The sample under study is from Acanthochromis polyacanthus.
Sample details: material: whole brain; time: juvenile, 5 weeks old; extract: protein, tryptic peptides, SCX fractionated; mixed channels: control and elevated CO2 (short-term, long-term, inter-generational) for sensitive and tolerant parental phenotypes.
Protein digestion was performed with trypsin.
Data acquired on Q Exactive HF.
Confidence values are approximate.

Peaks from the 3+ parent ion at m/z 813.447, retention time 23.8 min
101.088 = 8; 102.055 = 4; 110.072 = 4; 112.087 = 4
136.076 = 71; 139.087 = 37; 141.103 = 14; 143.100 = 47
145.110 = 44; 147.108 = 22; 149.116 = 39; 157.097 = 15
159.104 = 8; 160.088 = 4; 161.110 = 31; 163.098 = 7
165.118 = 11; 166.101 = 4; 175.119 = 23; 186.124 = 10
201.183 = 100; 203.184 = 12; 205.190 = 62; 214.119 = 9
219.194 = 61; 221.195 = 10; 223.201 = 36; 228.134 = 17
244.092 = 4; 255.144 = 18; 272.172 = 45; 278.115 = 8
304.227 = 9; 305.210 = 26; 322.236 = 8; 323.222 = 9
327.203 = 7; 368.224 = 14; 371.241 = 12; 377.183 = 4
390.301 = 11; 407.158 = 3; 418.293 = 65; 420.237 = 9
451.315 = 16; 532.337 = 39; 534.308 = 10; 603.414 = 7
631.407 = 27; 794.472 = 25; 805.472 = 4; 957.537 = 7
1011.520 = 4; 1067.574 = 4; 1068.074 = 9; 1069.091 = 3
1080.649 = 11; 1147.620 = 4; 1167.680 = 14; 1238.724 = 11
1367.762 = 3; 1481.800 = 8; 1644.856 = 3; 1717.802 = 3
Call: [+304.2054]-INVYYNEASGGK[+304.2054]YVPR [almost certain]
Calculated monoisotopic mass: 2437.3215 Da | Explained intensity: 37% | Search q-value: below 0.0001
Annotated peaks:
101.088 = 8 <?>; 102.055 = 4 <Imm-E>; 110.072 = 4 <?>; 112.087 = 4 <Imm-R-NH3>
136.076 = 71 <Imm-Y>; 139.087 = 37 <?>; 141.103 = 14 <?>; 143.100 = 47 <?>
145.110 = 44 <?>; 147.108 = 22 <?>; 149.116 = 39 <?>; 157.097 = 15 <?>
159.104 = 8 <?>; 160.088 = 4 <?>; 161.110 = 31 <?>; 163.098 = 7 <?>
165.118 = 11 <?>; 166.101 = 4 <?>; 175.119 = 23 <y1>; 186.124 = 10 <y3++>
201.183 = 100 <?>; 203.184 = 12 <?>; 205.190 = 62 <?>; 214.119 = 9 <?>
219.194 = 61 <?>; 221.195 = 10 <?>; 223.201 = 36 <?>; 228.134 = 17 <?>
244.092 = 4 <?>; 255.144 = 18 <y2-NH3>; 272.172 = 45 <y2>; 278.115 = 8 <?>
304.227 = 9 <?>; 305.210 = 26 <?>; 322.236 = 8 <?>; 323.222 = 9 <?>
327.203 = 7 <?>; 368.224 = 14 <?>; 371.241 = 12 <y3>; 377.183 = 4 <int. NVY>
390.301 = 11 <a1>; 407.158 = 3 <int. YNE>; 418.293 = 65 <b1>; 420.237 = 9 <?>
451.315 = 16 <?>; 532.337 = 39 <b2>; 534.308 = 10 <y4>; 603.414 = 7 <a3>
631.407 = 27 <b3>; 794.472 = 25 <b4>; 805.472 = 4 <?>; 957.537 = 7 <b5>
1011.520 = 4 <?>; 1067.574 = 4 <?>; 1068.074 = 9 <?>; 1069.091 = 3 <?>
1080.649 = 11 <y7>; 1147.620 = 4 <?>; 1167.680 = 14 <y8>; 1238.724 = 11 <y9>
1367.762 = 3 <y10>; 1481.800 = 8 <y11>; 1644.856 = 3 <y12>; 1717.802 = 3 <?>